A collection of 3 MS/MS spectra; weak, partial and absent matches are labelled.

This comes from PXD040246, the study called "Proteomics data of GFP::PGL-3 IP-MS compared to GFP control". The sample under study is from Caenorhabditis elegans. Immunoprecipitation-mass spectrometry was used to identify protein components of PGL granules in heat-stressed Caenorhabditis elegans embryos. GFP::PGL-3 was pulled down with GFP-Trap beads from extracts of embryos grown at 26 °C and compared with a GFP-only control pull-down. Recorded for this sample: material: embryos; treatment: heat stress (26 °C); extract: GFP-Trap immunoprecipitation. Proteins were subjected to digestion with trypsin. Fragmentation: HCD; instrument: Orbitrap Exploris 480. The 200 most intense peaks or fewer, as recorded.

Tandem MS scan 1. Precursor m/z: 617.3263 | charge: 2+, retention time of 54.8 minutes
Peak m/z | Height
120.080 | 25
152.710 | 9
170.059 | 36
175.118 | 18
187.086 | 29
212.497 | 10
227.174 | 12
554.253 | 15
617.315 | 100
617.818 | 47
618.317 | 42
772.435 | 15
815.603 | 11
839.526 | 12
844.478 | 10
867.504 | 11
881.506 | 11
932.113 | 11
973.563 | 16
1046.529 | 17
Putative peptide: no confident match

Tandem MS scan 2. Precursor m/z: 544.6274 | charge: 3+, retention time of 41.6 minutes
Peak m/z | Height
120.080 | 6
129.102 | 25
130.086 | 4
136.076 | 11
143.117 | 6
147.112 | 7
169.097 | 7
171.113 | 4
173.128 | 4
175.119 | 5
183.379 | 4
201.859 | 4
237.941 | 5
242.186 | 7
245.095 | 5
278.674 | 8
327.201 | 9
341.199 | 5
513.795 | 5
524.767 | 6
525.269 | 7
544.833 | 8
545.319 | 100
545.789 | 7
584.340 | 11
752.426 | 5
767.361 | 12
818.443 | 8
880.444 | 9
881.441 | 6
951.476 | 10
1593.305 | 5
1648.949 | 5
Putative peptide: GLKEGVPALDNYLDK
Confidence: 90%
Mods: none
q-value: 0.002
Residues the ladder does not order: G1-L2, K3-V6, D10-D14
Ion assignments: 129.102 (y1-H2O); 130.086 (y1-NH3); 136.076 (Imm-Y); 143.117 (a2); 147.112 (y1); 169.097 (internal PA); 171.113 (b2); 242.186 (internal LK); 341.199 (b7 2+); 524.767 (y9 2+); 525.269 (y9 2+ M+1); 584.340 (b6); 752.426 (b8); 767.361 (y6); 880.444 (y7); 881.441 (y7 M+1); 951.476 (y8)

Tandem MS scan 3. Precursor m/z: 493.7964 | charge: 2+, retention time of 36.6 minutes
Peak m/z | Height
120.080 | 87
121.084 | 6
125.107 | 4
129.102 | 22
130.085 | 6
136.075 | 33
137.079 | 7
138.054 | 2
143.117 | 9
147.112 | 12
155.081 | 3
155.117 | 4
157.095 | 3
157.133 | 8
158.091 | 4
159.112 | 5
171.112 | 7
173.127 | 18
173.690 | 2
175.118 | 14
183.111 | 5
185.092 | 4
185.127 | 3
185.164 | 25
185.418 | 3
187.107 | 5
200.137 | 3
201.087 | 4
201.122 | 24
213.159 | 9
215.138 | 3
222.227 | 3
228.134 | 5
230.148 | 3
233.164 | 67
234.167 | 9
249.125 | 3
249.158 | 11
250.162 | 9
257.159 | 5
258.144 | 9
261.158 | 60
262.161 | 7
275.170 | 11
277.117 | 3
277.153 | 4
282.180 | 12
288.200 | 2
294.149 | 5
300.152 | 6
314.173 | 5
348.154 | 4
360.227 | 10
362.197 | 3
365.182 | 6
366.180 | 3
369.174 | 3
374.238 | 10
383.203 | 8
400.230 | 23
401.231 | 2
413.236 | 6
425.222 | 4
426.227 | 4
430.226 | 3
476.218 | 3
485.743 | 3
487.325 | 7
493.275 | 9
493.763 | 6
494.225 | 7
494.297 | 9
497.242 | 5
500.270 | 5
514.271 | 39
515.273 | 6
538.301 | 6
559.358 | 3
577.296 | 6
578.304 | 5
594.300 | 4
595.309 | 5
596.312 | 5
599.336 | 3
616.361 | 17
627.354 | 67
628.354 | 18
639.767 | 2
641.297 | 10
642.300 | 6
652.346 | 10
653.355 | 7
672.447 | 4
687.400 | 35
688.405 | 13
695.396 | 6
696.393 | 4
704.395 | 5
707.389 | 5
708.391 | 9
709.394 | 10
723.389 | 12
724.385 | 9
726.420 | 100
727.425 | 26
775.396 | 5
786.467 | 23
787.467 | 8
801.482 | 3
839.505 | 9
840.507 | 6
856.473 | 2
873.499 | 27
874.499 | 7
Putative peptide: LSVAEIVQK
Confidence: 99%
Mods: none
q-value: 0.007
Residues the ladder does not order: none
Ion assignments: 129.102 (y1-H2O); 130.085 (y1-NH3); 147.112 (y1); 173.127 (a2); 183.111 (b2-H2O); 201.122 (b2); 257.159 (y2-H2O); 258.144 (y2-NH3); 275.170 (y2); 282.180 (b3-H2O); 300.152 (internal VAE); 374.238 (y3); 413.236 (internal VAEI); 487.325 (y4); 500.270 (b5); 599.336 (y5-NH3); 616.361 (y5); 687.400 (y6); 688.405 (y6 M+1); 786.467 (y7); 787.467 (y7 M+1); 856.473 (y8-NH3); 873.499 (y8); 874.499 (y8 M+1)